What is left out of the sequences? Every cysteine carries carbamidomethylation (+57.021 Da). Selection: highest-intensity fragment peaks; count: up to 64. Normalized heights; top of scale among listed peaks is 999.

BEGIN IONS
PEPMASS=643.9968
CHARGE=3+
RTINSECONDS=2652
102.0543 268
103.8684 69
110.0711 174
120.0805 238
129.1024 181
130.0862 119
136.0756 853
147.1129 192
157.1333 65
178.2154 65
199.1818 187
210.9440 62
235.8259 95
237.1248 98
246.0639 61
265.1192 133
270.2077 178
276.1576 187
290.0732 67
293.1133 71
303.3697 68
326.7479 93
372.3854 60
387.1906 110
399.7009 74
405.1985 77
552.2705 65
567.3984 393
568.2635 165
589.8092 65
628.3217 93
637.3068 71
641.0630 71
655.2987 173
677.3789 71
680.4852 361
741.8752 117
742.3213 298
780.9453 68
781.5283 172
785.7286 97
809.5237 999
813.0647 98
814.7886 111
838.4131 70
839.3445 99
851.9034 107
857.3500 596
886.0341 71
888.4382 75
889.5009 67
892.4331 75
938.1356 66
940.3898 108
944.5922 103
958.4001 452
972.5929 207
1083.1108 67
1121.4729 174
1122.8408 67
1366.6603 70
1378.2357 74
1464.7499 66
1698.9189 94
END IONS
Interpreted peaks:
147.1129  y1
276.1576  y2
405.1985  y3
568.2635  y4
655.2987  y5
742.3213  y6
857.3500  y7
958.4001  y8
1121.4729  y9
567.3984  b5
680.4852  b6
809.5237  b7
972.5929  b8
892.4331  b15^2+
129.1024  y1-H2O
130.0862  y1-NH3
387.1906  y3-H2O
839.3445  y7-H2O
940.3898  y8-H2O
157.1333  a2
781.5283  a7
944.5922  a8
237.1248  int(YT-CO)
265.1192  int(YT)
293.1133  int(EY)
102.0543  immonium E
136.0756  immonium Y
Best candidate: AIRLLLEYTDSSYEEK
Match confidence: 99%
Other candidates: -
Modifications: none
Calculated mass: 1928.9731 Da
Mass error: -2.4 ppm
Backbone bonds with an ion: 11 of 15
Measured neutral mass: 1928.969 Da
Order taken from the database: A1-L5

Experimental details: This one is from Homo sapiens. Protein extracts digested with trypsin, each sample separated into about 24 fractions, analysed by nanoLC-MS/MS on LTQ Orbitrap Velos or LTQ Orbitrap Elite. Precursor fragmentation: HCD.